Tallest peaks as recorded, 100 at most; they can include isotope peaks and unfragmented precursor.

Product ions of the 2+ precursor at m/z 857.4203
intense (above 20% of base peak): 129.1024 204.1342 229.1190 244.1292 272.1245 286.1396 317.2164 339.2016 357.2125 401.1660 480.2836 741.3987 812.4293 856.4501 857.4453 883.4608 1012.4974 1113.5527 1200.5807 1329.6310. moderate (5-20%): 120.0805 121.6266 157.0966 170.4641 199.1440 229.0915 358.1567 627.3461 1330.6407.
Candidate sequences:
1. IDGVESTEAANFYLGK (confidence 99%)
PTMs: none
Theoretical neutral mass: 1712.8257 Da
Precursor error: +0.2 ppm
Intensity explained: 70%
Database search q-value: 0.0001
Organism: Aspergillus brasiliensis
Neutral mass: 1712.826 Da
Residues the ladder does not order: I1-D2, G15-K16
Identified fragments: 120.0805 immonium F, 129.1024 y1-H2O, 157.0966 GV internal, 204.1342 y2, 229.1190 b2, 272.1245 DGV internal, 286.1396 b3, 317.2164 y3, 401.1660 DGVE internal, 480.2836 y4, 627.3461 y5, 741.3987 y6, 812.4293 y7, 883.4608 y8, 1012.4974 y9, 1113.5527 y10, 1200.5807 y11, 1329.6310 y12, 1330.6407 y12 13C

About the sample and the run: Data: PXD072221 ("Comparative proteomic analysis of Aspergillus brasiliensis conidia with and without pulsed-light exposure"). Organism of origin: Aspergillus brasiliensis CBS 101740. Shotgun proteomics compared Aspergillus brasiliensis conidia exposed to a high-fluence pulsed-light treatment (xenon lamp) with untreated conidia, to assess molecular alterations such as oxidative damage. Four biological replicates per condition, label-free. Experimental condition: strain: CBS 101740; material: conidia; treatment: pulsed light; dose: 1.24 J/cm2. The proteins had been digested by trypsin. Run on Q Exactive HF.